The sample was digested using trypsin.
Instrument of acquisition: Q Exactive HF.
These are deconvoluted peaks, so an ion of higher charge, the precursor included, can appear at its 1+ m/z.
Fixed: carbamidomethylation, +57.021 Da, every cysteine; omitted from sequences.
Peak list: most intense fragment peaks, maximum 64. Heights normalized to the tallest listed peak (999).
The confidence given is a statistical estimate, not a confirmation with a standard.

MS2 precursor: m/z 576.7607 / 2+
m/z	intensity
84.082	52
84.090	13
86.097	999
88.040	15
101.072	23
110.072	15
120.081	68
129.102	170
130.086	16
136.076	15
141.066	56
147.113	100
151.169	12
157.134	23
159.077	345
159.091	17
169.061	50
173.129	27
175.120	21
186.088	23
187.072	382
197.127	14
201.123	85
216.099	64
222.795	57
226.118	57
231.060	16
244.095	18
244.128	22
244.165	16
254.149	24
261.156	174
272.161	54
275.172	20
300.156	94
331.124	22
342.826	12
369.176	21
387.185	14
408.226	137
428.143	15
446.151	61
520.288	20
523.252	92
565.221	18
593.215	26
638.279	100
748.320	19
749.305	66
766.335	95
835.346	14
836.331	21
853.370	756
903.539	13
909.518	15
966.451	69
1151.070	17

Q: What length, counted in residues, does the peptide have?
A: 10 amino acid residues.

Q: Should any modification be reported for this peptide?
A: Modifications to report: none.

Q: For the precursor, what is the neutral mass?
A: M = (m/z − 1.00728) × 2 = 1151.507 Da.

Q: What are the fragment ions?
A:
immonium L/I: 86.097
y7: 853.370
b2: 187.072
a2: 159.077
y2: 261.156
y1-H2O: 129.102
y3: 408.226
y1: 147.113
y5: 638.279
y6: 766.335
b3: 300.156
y4: 523.252
internal IS: 201.123
y8: 966.451
immonium F: 120.081
y6-NH3: 749.305
internal SQ: 216.099
internal SQDD: 446.151
a3: 272.161
immonium K-NH3: 84.082
b2-H2O: 169.061
internal IS-CO: 173.129
immonium Q: 101.072
internal SQD: 331.124
y2-NH3: 244.128
b4-H2O: 369.176
y6-H2O: 748.320
internal QD: 244.095
internal DD: 231.060
y1-NH3: 130.086
a1: 88.040
b4: 387.185

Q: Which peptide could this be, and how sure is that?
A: DAISQDDFNK
Posterior probability: 99%

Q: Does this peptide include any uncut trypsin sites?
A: It has none.

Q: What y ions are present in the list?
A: y1, y2, y3, y4, y5, y6, y7 and y8.

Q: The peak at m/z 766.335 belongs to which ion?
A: Assignment for m/z 766.335: y6, i.e. the last 6 residues (QDDFNK), charge 1+.

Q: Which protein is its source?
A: AAA+ ATPase domain-containing protein (BJF96_g2144, A0A2J8FDP9), residues 362 to 371.